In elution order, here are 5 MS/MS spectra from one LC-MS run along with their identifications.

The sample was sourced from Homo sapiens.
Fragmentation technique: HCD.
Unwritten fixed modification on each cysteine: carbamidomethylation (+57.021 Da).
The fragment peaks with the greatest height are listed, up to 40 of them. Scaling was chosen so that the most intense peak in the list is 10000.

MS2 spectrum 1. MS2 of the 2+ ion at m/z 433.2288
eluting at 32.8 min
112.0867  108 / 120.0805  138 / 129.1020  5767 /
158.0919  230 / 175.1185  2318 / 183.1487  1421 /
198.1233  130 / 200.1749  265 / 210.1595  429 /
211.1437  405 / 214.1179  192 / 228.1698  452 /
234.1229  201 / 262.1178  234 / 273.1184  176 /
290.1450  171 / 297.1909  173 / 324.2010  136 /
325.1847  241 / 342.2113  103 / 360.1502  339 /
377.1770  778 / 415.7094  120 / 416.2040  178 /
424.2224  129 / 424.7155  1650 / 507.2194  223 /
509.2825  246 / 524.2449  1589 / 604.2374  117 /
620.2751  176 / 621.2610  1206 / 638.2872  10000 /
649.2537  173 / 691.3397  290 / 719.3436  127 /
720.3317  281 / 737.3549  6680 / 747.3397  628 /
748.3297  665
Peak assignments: 175.1185 -> y1 +R, 290.1450 -> y2 +D, 377.1770 -> y3 +S, 524.2449 -> y4 +F, 638.2872 -> y5 +N, 737.3549 -> y6 +V, 228.1698 -> b2 +KV, 342.2113 -> b3 +N, 691.3397 -> b6 +FSD, 158.0919 -> y1-NH3, 273.1184 -> y2-NH3, 360.1502 -> y3-NH3, 507.2194 -> y4-NH3, 620.2751 -> y5-H2O, 621.2610 -> y5-NH3, 719.3436 -> y6-H2O, 720.3317 -> y6-NH3, 210.1595 -> b2-H2O, 211.1437 -> b2-NH3, 324.2010 -> b3-H2O, 325.1847 -> b3-NH3, 200.1749 -> a2, 424.2224 -> prec-H2O++, 424.7155 -> prec-NH3++, 214.1179 -> internal-VN, 234.1229 -> internal-NF-CO, 262.1178 -> internal-NF, 112.0867 -> imm R-NH3, 120.0805 -> imm F
Top candidate: KVNFSDR (prob. 99%)
Mods: none | Formula: C37H60N12O12 | Theoretical neutral mass: 864.4454 Da | Backbone bonds with an ion: 6 of 6 | Species: Homo sapiens

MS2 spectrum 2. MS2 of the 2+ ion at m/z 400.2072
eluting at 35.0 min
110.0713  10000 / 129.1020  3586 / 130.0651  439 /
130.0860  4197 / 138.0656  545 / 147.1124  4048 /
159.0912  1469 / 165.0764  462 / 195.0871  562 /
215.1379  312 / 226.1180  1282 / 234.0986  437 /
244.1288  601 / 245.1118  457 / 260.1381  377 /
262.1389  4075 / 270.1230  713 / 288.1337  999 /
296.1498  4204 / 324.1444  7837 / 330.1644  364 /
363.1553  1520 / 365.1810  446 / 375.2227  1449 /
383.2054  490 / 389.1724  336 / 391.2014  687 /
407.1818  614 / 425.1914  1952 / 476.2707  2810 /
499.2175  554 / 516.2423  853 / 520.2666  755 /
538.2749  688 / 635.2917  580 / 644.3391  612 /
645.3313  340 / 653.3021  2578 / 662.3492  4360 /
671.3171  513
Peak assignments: 147.1124 -> y1 +K, 262.1389 -> y2 +D, 375.2227 -> y3 +L, 476.2707 -> y4 +T, 662.3492 -> y5 +W, 324.1444 -> b2 +HW, 425.1914 -> b3 +T, 538.2749 -> b4 +L, 653.3021 -> b5 +D, 129.1020 -> y1-H2O, 130.0860 -> y1-NH3, 244.1288 -> y2-H2O, 245.1118 -> y2-NH3, 644.3391 -> y5-H2O, 407.1818 -> b3-H2O, 520.2666 -> b4-H2O, 635.2917 -> b5-H2O, 296.1498 -> a2, 391.2014 -> prec-H2O++, 215.1379 -> internal-TL, 260.1381 -> internal-WT-CO, 270.1230 -> internal-WT-H2O, 288.1337 -> internal-WT, 330.1644 -> internal-TLD, 516.2423 -> internal-WTLD, 110.0713 -> imm H, 159.0912 -> imm W
Top candidate: HWTLDK (prob. 99%)
Mods: none | Formula: C37H54N10O10 | Theoretical neutral mass: 798.4024 Da | Backbone bonds with an ion: 5 of 5

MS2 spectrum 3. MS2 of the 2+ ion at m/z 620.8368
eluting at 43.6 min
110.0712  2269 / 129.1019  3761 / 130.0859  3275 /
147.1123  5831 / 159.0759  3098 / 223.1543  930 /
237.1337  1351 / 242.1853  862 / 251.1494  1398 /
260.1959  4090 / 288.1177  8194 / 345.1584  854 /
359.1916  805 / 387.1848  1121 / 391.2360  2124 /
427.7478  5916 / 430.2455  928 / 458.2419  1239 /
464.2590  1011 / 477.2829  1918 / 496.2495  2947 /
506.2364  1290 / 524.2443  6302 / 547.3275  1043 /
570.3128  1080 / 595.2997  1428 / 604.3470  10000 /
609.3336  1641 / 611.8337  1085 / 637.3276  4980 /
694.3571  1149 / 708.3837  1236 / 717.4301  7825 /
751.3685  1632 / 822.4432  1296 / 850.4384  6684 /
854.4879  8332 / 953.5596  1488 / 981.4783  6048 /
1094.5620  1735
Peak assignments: 147.1123 -> y1 +K, 260.1959 -> y2 +L, 391.2360 -> y3 +M, 547.3275 -> y5 +GV, 604.3470 -> y6 +G, 717.4301 -> y7 +I, 854.4879 -> y8 +H, 427.7478 -> y8++, 953.5596 -> y9 +V, 477.2829 -> y9++, 570.3128 -> y11++ +GE, 159.0759 -> b2 +TG, 288.1177 -> b3 +E, 387.1848 -> b4 +V, 524.2443 -> b5 +H, 637.3276 -> b6 +I, 751.3685 -> b8 +GG, 850.4384 -> b9 +V, 981.4783 -> b10 +M, 1094.5620 -> b11 +L, 129.1019 -> y1-H2O, 130.0859 -> y1-NH3, 242.1853 -> y2-H2O, 506.2364 -> b5-H2O, 359.1916 -> a4, 496.2495 -> a5, 609.3336 -> a6, 822.4432 -> a9, 611.8337 -> prec-H2O++, 223.1543 -> internal-HI-CO, 237.1337 -> internal-VH, 251.1494 -> internal-HI, 345.1584 -> internal-GGVM, 110.0712 -> imm H
Top candidate: TGEVHIGGVMLK (prob. 99%)
Mods: none | Formula: C54H93N15O16S | Theoretical neutral mass: 1239.6645 Da | Backbone bonds with an ion: 11 of 11 | Species: Homo sapiens

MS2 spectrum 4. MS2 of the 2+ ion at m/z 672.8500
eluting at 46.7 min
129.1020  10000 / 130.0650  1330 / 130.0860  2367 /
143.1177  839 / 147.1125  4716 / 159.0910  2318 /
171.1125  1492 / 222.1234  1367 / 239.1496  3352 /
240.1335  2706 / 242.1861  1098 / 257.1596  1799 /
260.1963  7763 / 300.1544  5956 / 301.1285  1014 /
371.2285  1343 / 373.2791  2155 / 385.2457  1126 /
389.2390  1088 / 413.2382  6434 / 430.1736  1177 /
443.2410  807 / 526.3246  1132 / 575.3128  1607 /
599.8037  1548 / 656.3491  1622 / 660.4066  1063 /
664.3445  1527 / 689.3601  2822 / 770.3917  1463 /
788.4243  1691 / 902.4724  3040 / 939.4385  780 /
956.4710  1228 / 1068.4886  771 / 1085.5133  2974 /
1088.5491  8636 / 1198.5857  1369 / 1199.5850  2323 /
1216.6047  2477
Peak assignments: 147.1125 -> y1 +K, 260.1963 -> y2 +I, 389.2390 -> y3 +E, 575.3128 -> y4 +W, 689.3601 -> y5 +N, 788.4243 -> y6 +V, 902.4724 -> y7 +N, 1088.5491 -> y8 +W, 1216.6047 -> y9 +Q, 257.1596 -> b2 +KQ, 443.2410 -> b3 +W, 656.3491 -> b5 +NV, 770.3917 -> b6 +N, 956.4710 -> b7 +W, 1085.5133 -> b8 +E, 1198.5857 -> b9 +I, 599.8037 -> b9++, 129.1020 -> y1-H2O, 130.0860 -> y1-NH3, 242.1861 -> y2-H2O, 371.2285 -> y3-H2O, 1199.5850 -> y9-NH3, 239.1496 -> b2-H2O, 240.1335 -> b2-NH3, 939.4385 -> b7-NH3, 1068.4886 -> b8-NH3, 664.3445 -> prec-NH3++, 301.1285 -> internal-WN, 430.1736 -> internal-NWE, 159.0910 -> imm W
Top candidate: KQWNVNWEIK (prob. 90%)
Mods: none | Formula: C63H93N17O16 | Theoretical neutral mass: 1343.6986 Da | Backbone bonds with an ion: 9 of 9 | Species: Homo sapiens

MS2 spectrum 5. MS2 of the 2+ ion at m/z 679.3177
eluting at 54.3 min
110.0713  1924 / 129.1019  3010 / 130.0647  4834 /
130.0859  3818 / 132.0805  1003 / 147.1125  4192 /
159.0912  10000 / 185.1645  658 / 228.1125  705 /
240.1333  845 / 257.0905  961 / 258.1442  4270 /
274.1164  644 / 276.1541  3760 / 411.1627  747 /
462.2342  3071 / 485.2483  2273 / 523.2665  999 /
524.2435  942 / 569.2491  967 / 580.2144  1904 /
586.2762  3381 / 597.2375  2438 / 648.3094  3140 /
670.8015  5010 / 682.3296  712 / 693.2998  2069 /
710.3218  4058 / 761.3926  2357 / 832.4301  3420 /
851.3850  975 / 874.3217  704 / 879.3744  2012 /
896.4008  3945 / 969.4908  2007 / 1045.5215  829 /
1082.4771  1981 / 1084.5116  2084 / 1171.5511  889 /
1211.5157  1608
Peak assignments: 147.1125 -> y1 +K, 276.1541 -> y2 +E, 462.2342 -> y3 +W, 648.3094 -> y4 +W, 761.3926 -> y5 +L, 832.4301 -> y6 +A, 969.4908 -> y7 +H, 485.2483 -> y7++, 1084.5116 -> y8 +D, 1171.5511 -> y9 +S, 586.2762 -> y9++, 274.1164 -> b2 +WS, 597.2375 -> b5 +DHA, 710.3218 -> b6 +L, 896.4008 -> b7 +W, 1082.4771 -> b8 +W, 1211.5157 -> b9 +E, 129.1019 -> y1-H2O, 130.0859 -> y1-NH3, 258.1442 -> y2-H2O, 682.3296 -> a6, 670.8015 -> prec-NH3++, 411.1627 -> internal-SDHA, 110.0713 -> imm H, 159.0912 -> imm W
Top candidate: WSDHALWWEK (prob. 99%)
Mods: none | Formula: C66H84N16O16 | Theoretical neutral mass: 1356.6251 Da | Backbone bonds with an ion: 9 of 9 | Species: Homo sapiens